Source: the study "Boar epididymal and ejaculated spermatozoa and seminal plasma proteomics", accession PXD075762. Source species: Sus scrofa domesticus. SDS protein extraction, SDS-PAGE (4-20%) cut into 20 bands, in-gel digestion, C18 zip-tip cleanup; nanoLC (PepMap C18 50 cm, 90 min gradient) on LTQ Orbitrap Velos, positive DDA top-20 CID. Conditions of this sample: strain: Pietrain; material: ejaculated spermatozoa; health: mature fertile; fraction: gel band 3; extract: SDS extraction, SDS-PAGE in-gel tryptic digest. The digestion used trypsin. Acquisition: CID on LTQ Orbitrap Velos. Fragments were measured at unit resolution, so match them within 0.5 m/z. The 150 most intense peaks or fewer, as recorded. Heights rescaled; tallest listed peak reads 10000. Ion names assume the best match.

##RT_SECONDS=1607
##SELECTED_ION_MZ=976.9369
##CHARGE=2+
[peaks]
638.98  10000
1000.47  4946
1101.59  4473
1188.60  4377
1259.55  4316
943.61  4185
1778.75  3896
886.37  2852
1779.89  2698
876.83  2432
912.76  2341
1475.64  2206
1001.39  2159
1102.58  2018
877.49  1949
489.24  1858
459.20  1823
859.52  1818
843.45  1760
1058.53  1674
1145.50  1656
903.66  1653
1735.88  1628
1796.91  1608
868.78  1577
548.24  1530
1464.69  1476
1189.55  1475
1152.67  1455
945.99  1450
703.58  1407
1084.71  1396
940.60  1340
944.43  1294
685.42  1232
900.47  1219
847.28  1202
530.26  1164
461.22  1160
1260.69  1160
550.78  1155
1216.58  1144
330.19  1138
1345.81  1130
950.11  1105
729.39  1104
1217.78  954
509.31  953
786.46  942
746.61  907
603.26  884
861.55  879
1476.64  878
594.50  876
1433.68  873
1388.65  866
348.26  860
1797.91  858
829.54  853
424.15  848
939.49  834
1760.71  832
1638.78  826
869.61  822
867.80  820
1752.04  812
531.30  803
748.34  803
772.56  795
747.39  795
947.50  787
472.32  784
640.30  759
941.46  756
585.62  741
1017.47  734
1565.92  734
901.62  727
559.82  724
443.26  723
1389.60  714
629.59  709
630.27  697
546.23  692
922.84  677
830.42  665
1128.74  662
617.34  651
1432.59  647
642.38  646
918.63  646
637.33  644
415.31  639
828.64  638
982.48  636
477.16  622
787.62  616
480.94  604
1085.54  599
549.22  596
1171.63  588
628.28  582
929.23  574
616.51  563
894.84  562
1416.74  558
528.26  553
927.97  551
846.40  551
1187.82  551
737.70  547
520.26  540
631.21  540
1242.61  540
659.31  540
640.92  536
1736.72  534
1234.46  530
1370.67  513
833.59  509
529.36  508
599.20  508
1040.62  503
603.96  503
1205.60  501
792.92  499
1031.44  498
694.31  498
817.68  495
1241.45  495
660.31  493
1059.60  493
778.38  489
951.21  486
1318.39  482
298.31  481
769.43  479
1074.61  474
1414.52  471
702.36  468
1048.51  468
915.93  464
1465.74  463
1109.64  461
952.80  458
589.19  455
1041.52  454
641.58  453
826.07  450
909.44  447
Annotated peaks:
489.24 y4
702.36 y6 +GR
846.40 y8 +GS
1017.47 y11 +GGG
509.31 y11++
1205.60 y13 +ST
603.26 y13++
638.98 y14++ +A
703.58 y15++ +E
876.83 y18++ +PYS
298.31 b3 +[Acetyl]-SAP
461.22 b4 +Y
548.24 b5 +S
748.34 b7 +EA
1464.69 b16
1778.75 b19 +QGE
628.28 y5-NH3
685.42 y6-NH3
886.37 y9-NH3
1000.47 y11-NH3
1101.59 y12-NH3
1188.60 y13-NH3
1259.55 y14-NH3
1388.65 y15-NH3
1475.64 y16-NH3
1638.78 y17-NH3
443.26 b4-H2O
530.26 b5-H2O
659.31 b6-H2O
1760.71 b19-H2O
520.26 a5
903.66 y9 or y19-H2O++
549.22 b5 iso1
1001.39 y11-NH3 iso1
1102.58 y12-NH3 iso1
1189.55 y13-NH3 iso1
1260.69 y14-NH3 iso1
1389.60 y15-NH3 iso1
1465.74 b16 iso1
1476.64 y16-NH3 iso1
1779.89 b19 iso1
Candidate: [Acetyl]-SAPYSEASTGGGGSGRQGER - 99%
PTMs: acetylation on the N-terminus